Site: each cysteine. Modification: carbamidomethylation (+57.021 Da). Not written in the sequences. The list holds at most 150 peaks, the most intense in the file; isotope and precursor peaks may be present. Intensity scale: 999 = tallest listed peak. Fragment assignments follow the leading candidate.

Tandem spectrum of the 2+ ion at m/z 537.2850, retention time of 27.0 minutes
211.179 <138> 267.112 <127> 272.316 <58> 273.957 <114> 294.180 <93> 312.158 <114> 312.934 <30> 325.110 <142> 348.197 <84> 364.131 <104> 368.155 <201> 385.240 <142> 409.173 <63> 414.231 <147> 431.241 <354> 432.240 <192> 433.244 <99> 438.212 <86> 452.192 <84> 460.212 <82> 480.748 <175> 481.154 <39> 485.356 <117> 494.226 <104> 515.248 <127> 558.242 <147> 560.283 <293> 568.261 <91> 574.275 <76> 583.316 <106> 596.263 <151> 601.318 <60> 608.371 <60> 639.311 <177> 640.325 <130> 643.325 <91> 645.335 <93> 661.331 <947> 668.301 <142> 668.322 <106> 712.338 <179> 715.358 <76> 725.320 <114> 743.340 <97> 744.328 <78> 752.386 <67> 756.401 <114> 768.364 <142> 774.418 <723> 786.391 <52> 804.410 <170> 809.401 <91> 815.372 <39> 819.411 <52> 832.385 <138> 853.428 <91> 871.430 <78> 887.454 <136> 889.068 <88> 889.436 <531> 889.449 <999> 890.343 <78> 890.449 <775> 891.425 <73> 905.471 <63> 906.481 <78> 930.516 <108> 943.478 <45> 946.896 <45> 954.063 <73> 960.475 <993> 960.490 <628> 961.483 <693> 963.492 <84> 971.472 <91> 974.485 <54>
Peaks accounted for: {"294.180": "y(2)", "431.241": "y(3)", "560.283": "y(4)", "661.331": "y(5)", "774.418": "y(6)", "889.436": "y(7)", "960.475": "y(8)", "480.748": "y(8)(2+)", "643.325": "b(6)", "756.401": "y(6)-H2O", "871.430": "y(7)-H2O", "368.155": "internal TEH", "961.483": "y(8)+i"}
Best hit: IAN[Deamidated]LTEHFK, 99%
Modifications: deamidation on N3; Calculated monoisotopic mass: 1072.5553 Da; Explained intensity: 39%; Bond coverage: 7 of 8; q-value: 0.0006; Protein match: Small ribosomal subunit protein uS15 (rpsO, B8GWZ1); Residues the ladder does not order: F8-K9

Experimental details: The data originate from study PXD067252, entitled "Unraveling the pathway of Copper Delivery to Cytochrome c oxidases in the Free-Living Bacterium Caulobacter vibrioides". The material is from Caulobacter vibrioides NA1000. Sample details: strain: NA1000; material: whole cells. Digested with trypsin. MS/MS acquired on timsTOF Pro.